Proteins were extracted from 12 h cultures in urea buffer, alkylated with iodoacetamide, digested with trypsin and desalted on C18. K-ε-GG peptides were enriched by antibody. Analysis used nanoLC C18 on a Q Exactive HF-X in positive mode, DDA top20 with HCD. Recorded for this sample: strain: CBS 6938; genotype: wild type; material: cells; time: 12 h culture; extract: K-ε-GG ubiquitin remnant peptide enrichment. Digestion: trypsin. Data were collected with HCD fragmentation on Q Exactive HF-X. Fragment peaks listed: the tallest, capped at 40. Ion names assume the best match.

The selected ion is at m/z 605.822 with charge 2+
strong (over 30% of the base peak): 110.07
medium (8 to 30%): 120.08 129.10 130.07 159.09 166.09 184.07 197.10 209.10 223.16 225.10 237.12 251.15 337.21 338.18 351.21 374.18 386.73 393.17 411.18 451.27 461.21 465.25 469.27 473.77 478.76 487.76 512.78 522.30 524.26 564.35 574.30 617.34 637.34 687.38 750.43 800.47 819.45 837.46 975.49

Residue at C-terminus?
Phenylalanine [F].

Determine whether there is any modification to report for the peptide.
No modification to report.

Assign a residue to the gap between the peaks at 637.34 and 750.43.
The residue mass of leucine or isoleucine (L/I) is 113.08, which matches the gap of 113.09.

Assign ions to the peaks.
y1 +F: 166.09
y2 +A: 237.12
y3 +H: 374.18
y4 +S: 461.21
y5 +L: 574.30
y6 +L: 687.38
y7 +L: 800.47
y8(2+) +H: 469.27
y9(2+) +S: 512.78
b3 +WSH: 411.18
b4 +L: 524.26
b5 +L: 637.34
b6 +L: 750.43
b7 +S: 837.46
b8(2+) +H: 487.76
b3-18: 393.17
b7-18: 819.45
b8-18(2+): 478.76
internal-SH-28: 197.10
internal-HA: 209.10
internal-HL-28: 223.16
internal-SH: 225.10
internal-HL: 251.15
internal-SHL: 338.18
internal-SHLL: 451.27
imm. H: 110.07
imm. F: 120.08
imm. W: 159.09

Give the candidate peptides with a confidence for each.
WSHLLLSHAF - 99%

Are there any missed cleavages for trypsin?
The peptide contains none.